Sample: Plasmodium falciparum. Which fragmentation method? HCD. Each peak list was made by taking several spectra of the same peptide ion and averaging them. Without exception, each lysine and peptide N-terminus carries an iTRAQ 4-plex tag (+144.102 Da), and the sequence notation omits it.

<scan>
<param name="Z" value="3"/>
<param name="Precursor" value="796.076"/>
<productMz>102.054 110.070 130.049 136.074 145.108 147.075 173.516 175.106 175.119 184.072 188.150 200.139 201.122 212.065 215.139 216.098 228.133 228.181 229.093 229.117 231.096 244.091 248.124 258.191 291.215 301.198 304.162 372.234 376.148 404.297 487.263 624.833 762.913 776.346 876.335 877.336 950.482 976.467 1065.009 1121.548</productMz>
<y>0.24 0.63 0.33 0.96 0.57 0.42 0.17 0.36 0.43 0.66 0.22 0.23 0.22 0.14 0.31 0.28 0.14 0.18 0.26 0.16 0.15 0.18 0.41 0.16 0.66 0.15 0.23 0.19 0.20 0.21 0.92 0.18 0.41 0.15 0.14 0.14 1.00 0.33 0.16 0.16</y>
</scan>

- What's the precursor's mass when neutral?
  The calculation (m/z − 1.00728) × 3 returns 2385.206 Da.

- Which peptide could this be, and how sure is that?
  INDPYDYLKSITNQEER, almost certain, 99%

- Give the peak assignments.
  immonium E = 102.054, immonium Y = 136.074, tag ion = 145.108, y1 = 175.119, SI internal = 201.122, IT internal = 215.139, TN internal = 216.098, b1 = 258.191, y2 = 304.162, b2 = 372.234, DPY internal = 376.148, b3 = 487.263, y9^2 = 624.833, y11^2 = 762.913, y6 = 776.346, y14^2 = 950.482, y8 = 976.467, y16^2 = 1065.009

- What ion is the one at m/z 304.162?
  m/z 304.162: y2, the last 2 residues (ER), charge 1+.

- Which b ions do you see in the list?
  b1, b2 and b3.